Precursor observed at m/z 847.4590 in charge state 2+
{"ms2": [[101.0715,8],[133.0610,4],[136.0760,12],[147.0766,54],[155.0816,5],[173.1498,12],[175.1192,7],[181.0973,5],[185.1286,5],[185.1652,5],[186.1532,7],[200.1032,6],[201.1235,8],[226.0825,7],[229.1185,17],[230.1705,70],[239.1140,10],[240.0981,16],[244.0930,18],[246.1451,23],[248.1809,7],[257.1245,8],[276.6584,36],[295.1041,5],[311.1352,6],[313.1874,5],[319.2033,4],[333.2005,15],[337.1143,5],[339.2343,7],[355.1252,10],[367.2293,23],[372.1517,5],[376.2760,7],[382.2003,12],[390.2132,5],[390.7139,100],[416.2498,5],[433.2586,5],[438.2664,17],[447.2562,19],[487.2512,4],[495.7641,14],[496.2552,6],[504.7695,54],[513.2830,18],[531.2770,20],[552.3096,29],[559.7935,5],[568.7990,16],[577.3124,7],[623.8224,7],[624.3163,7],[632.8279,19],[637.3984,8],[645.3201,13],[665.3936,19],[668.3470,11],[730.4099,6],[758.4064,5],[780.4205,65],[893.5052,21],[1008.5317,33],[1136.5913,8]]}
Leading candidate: [TMT6plex]-HANLDLDQQALVQ - 99%
Mods: a TMT 6/10/11-plex tag on the N-terminus
Theoretical neutral mass: 1692.8998 Da
Error: +2.2 ppm
Intensity explained: 61%
Bond coverage: 12 of 12
Termini: one end was not made by the enzyme
Assignments: imm Q (101.0715); y1 (147.0766); int. AL (185.1286); int. QA (200.1032); y2-NH3 (229.1185); tag ion (230.1705); int. DQ (244.0930); y2 (246.1451); int. QQ (257.1245); int. QAL (313.1874); a1 (339.2343); b1 (367.2293); int. DQQ (372.1517); b2 (438.2664); b6++ (447.2562); b7-H2O++ (495.7641); b7-NH3++ (496.2552); b7++ (504.7695); b3 (552.3096); b8-H2O++ (559.7935); b8++ (568.7990); b9-H2O++ (623.8224); b9-NH3++ (624.3163); b9++ (632.8279); a4 (637.3984); b4 (665.3936); b10++ (668.3470); b5 (780.4205); b6 (893.5052); b7 (1008.5317); b8 (1136.5913)

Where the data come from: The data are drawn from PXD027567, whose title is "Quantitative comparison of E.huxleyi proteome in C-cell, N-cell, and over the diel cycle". Organism(s): Emiliania huxleyi. Enzyme: trypsin. Setup: Q Exactive HF, HCD.